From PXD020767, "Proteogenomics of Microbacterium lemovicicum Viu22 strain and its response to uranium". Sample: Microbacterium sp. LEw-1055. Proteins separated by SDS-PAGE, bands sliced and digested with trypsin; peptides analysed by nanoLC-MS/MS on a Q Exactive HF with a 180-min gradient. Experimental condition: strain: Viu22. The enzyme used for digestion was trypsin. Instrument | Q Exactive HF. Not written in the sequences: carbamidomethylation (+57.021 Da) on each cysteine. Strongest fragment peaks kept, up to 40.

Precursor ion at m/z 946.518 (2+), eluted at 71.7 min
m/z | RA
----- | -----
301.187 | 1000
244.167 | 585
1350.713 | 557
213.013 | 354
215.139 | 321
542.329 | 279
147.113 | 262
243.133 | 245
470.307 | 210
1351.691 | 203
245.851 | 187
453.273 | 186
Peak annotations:
y1 +K: 147.113
y2 +P: 244.167
y3 +G: 301.187
y5 +LQ: 542.329
b14: 1350.713
Candidate sequences:
  AADDAGRPVAVLVDLQGPK [60%]
Precursor neutral mass: 1891.021 Da